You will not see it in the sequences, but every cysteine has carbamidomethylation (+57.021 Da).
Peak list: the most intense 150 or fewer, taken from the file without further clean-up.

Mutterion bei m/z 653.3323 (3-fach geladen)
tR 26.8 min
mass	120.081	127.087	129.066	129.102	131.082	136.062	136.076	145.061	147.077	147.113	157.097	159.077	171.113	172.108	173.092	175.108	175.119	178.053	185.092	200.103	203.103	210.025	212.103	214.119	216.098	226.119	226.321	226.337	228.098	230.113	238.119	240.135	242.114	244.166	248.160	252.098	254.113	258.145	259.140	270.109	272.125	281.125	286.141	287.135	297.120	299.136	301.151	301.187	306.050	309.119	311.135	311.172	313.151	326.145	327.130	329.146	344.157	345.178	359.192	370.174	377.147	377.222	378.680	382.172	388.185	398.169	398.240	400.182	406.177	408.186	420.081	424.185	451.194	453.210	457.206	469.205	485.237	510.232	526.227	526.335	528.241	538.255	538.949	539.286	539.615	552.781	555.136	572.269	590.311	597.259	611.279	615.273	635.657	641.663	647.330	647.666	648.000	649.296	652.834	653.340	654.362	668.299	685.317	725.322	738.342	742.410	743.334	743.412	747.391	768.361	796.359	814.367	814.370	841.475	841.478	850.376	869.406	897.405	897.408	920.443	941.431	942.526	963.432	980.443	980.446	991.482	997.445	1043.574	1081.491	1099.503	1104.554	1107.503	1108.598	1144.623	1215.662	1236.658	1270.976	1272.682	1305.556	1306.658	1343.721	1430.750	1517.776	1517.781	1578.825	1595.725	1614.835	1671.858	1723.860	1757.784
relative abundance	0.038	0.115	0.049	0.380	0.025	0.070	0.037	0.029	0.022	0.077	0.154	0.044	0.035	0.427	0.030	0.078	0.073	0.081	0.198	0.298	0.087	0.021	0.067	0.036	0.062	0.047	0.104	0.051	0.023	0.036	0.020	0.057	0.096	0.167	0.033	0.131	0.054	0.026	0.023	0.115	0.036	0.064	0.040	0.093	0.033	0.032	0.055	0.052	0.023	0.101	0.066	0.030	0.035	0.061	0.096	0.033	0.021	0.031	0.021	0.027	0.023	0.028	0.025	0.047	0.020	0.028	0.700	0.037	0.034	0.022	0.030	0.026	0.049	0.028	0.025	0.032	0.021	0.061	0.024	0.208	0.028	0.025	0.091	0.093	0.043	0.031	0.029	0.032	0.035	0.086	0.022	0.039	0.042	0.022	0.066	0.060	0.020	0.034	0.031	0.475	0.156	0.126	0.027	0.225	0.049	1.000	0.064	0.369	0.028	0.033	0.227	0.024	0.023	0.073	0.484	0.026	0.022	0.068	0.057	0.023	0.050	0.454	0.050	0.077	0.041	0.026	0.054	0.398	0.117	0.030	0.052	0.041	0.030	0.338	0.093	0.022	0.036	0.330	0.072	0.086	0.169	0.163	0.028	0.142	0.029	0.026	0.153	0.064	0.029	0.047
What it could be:
#1 QASGPSSAGATTTVSEKPGPK [confident]
Mods: none
Formula: C81H136N24O32
Precursor mass error: -0.1 ppm
Share of listed intensity explained: 69%
Cleavages seen: 18 of 20
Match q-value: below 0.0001
Source protein: CAP-Gly domain-containing linker protein 2 (Clip2, O55156)
Residues: 48-68
Measured neutral mass: 1956.975 Da
Identified fragments: y7 at 742.41, y4 at 398.24, y8 at 841.48, y9 at 942.53, a2 at 172.11, y10 at 1043.57, y1-H2O at 129.10, y7 isotope at 743.41, y11 at 1144.62, y13 at 1272.68, b2 at 200.10, b10-H2O at 796.36, b9-H2O at 725.32, y5 at 526.34, internal PS at 185.09, y14 at 1343.72, y2 at 244.17, y15 at 1430.75, internal PS-CO at 157.10, y17 at 1614.84, y16 at 1517.78, b8-H2O at 668.30, b3-NH3 at 270.11, b4-NH3 at 327.13, internal SGP at 242.11, y12 at 1215.66, b3 at 287.14, internal TT at 203.10, b7-H2O at 597.26, internal TT-CO at 175.11, y1 at 147.11, b11-H2O at 897.41, internal GAT-H2O at 212.10, p-H2O^3 at 647.33, b9 at 743.33, y18 at 1671.86, internal ASG at 216.10, b6-H2O at 510.23, b4-H2O at 326.15, p-H2O^3 isotope at 647.67, internal EK-H2O at 240.14, internal AGAT at 301.15, internal PSS-H2O at 254.11, y3 at 301.19, internal AG at 129.07, internal AS at 159.08, b7 at 615.27, internal PSSAG at 400.18, internal PSS at 272.13, internal GAT at 230.11, internal ASGP at 313.15, internal SGPS at 329.15, internal SEK at 345.18, b13-H2O at 1099.50, internal AT at 173.09, internal SG at 145.06, b6 at 528.24, b5-NH3 at 424.19, internal EK at 258.15, internal AS-CO at 131.08, a3 at 259.14, b10 at 814.37, b4 at 344.16, p-H2O^3 2nd isotope at 648.00

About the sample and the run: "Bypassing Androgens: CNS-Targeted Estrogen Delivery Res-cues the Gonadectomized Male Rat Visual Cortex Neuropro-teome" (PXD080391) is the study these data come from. The material is from Rattus norvegicus. Conditions of this sample: strain: Brown Norway; material: visual cortex; treatment: orchiectomy. Digested with trypsin. Data acquired on Orbitrap Exploris 480.